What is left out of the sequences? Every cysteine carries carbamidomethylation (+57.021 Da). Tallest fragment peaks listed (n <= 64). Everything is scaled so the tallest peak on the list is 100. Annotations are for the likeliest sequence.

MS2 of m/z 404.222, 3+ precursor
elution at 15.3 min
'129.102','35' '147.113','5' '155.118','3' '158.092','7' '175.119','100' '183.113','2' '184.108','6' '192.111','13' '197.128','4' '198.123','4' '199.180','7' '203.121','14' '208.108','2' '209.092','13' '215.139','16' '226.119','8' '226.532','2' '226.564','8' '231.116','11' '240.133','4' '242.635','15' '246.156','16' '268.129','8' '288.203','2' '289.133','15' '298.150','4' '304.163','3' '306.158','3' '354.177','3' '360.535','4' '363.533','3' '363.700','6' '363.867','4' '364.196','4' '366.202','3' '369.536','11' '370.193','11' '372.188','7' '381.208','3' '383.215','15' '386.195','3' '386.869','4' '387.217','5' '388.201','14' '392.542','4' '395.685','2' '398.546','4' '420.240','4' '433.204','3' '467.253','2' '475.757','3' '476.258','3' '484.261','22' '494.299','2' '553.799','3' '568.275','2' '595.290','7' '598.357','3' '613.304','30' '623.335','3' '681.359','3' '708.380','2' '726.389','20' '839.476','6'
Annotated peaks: y1 175.119, y5 613.304, y4 484.261, y6 726.389, y2 246.156, y3 383.215, y4++ 242.635, y3++ 192.111, b2-NH3 226.119, b3 372.188, y5-H2O 595.290, y1-NH3 158.092, y6++ 363.700, y7 839.476, p-NH3+++ 398.546, y5-H2O++ 298.150, y7++ 420.240, y8-H2O++ M+1 476.258, b5 598.357, y8-H2O++ 475.757, b3-H2O 354.177, y6-H2O 708.380
Interpretation: NKEIIETHAR [98%]
Mods: none; Theoretical neutral mass: 1209.6466 Da; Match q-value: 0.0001; Protein: Large ribosomal subunit protein uL5 (rplE, H9UD85); Residues: 50-59; Order taken from the database: N1-E3

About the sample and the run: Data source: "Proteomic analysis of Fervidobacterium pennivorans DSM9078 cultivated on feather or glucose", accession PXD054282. Organism(s): Fervidobacterium pennivorans DSM 9078. Sample details: strain: DSM 9078; genome: CP003260. The protein sample was treated with trypsin for digestion. MS/MS acquired on Orbitrap Exploris 480.